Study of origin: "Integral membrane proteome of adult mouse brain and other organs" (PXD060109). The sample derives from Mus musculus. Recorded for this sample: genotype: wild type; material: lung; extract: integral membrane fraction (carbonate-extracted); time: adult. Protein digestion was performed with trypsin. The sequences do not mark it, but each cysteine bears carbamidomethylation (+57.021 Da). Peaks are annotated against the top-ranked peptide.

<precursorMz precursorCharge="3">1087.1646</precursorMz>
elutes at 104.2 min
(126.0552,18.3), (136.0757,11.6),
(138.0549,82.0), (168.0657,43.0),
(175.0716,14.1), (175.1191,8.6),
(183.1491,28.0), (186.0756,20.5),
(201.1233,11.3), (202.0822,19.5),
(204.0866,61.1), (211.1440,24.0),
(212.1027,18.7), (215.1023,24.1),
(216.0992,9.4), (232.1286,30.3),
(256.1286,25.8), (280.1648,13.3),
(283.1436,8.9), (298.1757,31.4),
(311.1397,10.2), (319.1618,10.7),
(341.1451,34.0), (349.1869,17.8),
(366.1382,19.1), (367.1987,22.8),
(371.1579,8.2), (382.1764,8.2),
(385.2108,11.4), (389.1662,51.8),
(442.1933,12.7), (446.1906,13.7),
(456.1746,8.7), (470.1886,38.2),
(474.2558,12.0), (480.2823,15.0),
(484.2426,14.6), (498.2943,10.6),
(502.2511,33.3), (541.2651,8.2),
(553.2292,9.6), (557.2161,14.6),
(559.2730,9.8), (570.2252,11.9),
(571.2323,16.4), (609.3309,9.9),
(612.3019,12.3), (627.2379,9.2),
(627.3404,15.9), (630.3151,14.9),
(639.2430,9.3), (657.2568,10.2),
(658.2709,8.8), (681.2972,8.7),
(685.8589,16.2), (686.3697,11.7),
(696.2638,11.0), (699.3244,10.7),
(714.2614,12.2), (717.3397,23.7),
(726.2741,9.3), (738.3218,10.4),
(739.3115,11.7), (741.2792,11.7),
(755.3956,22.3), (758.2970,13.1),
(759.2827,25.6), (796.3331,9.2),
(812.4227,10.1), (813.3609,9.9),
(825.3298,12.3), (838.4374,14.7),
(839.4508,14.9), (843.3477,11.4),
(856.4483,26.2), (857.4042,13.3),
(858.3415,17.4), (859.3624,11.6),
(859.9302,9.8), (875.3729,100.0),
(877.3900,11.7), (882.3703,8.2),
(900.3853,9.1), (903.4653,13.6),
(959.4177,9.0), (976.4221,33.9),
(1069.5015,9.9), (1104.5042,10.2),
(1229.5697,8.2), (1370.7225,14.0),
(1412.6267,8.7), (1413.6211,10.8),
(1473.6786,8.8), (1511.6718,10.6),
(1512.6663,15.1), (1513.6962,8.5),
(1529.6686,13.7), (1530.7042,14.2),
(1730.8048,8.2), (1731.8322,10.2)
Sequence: none found
Neutral mass: 3258.472 Da